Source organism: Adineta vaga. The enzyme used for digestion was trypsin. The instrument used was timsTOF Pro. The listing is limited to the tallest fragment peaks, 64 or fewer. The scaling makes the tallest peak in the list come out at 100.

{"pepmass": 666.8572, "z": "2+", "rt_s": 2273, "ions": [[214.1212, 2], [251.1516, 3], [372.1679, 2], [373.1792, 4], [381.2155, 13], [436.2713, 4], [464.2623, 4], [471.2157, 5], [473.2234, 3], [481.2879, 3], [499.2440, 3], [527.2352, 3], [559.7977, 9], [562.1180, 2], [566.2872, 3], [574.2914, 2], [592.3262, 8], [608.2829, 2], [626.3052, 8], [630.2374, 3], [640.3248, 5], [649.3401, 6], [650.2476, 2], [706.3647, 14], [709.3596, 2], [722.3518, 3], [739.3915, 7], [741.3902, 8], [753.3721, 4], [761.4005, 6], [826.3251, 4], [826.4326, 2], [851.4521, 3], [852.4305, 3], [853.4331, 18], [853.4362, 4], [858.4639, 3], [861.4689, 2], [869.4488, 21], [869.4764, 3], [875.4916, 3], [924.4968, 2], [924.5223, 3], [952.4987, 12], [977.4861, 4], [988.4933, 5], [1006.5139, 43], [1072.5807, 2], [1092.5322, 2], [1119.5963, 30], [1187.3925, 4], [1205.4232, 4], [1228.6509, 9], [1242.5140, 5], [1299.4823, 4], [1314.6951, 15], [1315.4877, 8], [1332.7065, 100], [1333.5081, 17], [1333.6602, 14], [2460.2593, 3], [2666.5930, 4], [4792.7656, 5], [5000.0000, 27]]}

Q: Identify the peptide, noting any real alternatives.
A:
  NVLHQNFVFSK (confidence 0.99)

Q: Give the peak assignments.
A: 214.1212 b(2), 381.2155 y(3), 464.2623 b(4), 527.2352 int(HQNF), 592.3262 b(5), 706.3647 b(6), 741.3902 y(6), 851.4521 y(7)-H2O, 852.4305 y(7)-NH3, 853.4331 b(7), 869.4488 y(7), 952.4987 b(8), 988.4933 y(8)-H2O, 1006.5139 y(8), 1119.5963 y(9), 1332.7065 parent

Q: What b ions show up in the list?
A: b2, b4, b5, b6, b7 and b8.

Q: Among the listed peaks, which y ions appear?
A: y3, y6, y7, y8 and y9.